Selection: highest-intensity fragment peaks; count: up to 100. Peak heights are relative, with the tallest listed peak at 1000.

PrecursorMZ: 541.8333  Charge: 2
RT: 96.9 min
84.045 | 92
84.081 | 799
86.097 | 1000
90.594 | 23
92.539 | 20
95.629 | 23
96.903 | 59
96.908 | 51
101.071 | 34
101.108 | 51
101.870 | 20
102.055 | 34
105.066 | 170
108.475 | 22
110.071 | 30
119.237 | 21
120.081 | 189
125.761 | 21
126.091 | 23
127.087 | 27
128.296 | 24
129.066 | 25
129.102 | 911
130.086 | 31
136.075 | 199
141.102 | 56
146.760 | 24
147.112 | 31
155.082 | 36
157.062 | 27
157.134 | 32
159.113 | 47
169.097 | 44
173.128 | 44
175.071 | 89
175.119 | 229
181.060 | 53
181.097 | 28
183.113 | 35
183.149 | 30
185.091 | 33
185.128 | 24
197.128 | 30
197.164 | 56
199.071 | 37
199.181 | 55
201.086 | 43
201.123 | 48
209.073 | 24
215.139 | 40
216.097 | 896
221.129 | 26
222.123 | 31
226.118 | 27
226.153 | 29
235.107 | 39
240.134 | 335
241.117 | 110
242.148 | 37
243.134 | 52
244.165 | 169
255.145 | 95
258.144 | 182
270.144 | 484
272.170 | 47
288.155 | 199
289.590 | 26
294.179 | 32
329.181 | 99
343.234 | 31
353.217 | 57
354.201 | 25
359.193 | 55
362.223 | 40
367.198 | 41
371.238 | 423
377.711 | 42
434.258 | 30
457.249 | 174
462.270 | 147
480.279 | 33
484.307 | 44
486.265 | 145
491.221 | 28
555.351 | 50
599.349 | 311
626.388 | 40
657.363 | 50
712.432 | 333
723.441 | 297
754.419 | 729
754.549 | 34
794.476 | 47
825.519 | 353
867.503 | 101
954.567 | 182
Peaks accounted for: 175.119 (y1), 272.170 (y2), 371.238 (y3), 486.265 (y4), 599.349 (y5), 825.519 (y7), 954.567 (y8), 258.144 (b2), 484.307 (b4), 712.432 (b6), 255.145 (y2-NH3), 240.134 (b2-H2O), 241.117 (b2-NH3), 353.217 (b3-H2O), 354.201 (b3-NH3), 101.108 (a1), 343.234 (a3), 84.045 (Imm-E-H2O), 84.081 (Imm-K-NH3), 86.097 (Imm-L/I), 102.055 (Imm-E)
Candidate: KEIIIDVPR (0.99)
Modified residues: none; Formula: C49H87N13O14; Calculated monoisotopic mass: 1081.6495 Da; Matched intensity: 41%; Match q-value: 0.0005; Observed mass: 1081.652 Da; Order not fixed by the main ion series: none

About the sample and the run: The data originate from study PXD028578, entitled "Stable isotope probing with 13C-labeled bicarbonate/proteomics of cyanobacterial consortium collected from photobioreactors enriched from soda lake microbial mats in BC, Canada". The sample was sourced from Phormidium sp. OSCR. Proteins were subjected to digestion with trypsin. How were the spectra acquired? On Q Exactive, using HCD.